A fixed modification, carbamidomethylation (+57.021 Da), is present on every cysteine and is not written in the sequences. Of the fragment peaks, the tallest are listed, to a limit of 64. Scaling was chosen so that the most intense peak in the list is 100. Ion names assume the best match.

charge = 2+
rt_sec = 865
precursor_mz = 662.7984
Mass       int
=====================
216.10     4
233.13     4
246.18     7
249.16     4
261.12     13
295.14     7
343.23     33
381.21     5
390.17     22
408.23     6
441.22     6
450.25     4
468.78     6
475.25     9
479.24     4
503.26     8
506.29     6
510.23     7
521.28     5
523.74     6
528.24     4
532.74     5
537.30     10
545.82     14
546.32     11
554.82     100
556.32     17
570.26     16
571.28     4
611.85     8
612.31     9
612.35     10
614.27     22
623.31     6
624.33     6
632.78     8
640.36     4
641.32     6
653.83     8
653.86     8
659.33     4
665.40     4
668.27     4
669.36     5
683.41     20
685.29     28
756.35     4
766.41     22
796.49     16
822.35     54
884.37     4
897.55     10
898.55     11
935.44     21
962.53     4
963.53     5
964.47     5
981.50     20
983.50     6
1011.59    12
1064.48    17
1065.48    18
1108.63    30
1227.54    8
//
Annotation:
m/z 233.13: a2
m/z 261.12: b2
m/z 390.17: b3
m/z 441.22: y3
m/z 475.25: a4
m/z 503.26: b4
m/z 523.74: y8-H2O^2
m/z 532.74: y8^2
m/z 570.26: y4
m/z 614.27: y9^2
m/z 668.27: y5-NH3
m/z 685.29: y5
m/z 822.35: y6
m/z 884.37: b7
m/z 935.44: y7
m/z 1064.48: y8
m/z 1065.48: y8+i
m/z 1227.54: y9
Matches:
1. PYEIHDEHER	high
PTMs: none; Precursor mass error: -1.6 ppm; Matched intensity: 34%; Bonds covered: 7 of 9; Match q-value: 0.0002; Residues whose order the peaks leave open: H8-R10

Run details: Sample organism: Adineta vaga. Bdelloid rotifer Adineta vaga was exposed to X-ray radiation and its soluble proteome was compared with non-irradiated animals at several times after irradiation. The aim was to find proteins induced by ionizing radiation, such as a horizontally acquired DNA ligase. The protease here was trypsin. Instrument = timsTOF Pro.